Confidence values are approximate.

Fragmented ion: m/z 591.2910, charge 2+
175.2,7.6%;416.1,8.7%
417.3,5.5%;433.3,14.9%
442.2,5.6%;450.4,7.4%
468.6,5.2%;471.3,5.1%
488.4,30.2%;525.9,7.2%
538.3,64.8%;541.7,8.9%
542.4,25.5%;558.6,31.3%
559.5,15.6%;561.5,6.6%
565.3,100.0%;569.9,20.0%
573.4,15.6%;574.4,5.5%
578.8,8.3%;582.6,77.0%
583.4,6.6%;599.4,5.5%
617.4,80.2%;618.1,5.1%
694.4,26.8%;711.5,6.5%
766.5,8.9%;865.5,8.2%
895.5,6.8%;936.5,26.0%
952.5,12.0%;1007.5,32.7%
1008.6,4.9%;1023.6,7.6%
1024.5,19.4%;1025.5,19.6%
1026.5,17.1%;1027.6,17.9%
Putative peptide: [+229.1629]-GYDENGAAR (confidence 99%)
Mods: a TMT 6/10/11-plex tag on the N-terminus
Chemical formula: C46[13C]4H77N14[15N]O18
Monoisotopic mass: 1180.5676 Da
Error: -0.1 ppm
Cleavages seen: 7 of 8
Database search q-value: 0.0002
From protein: Membrane-bound glycerophospholipid O-acyltransferase 2 (MBOAT2, Q6ZWT7)
Position in protein: 308-316
Observed mass: 1180.567 Da
Marked peaks:
* 565.3 = b3
* 617.4 = y6
* 582.6 = parent-18^2
* 1007.5 = b8
* 488.4 = y5
* 694.4 = b4
* 936.5 = b7
* 433.3 = b2-17
* 865.5 = b6
* 175.2 = y1
* 450.4 = b2
* 895.5 = y8
* 599.4 = y6-18
* 471.3 = y5-17
* 1008.6 = b8 isotope

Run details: The sample was obtained from Homo sapiens. Digestion of the proteins employed trypsin. Fragmentation: CID; instrument: Orbitrap Fusion Lumos. Fragment tolerance: 0.5 m/z.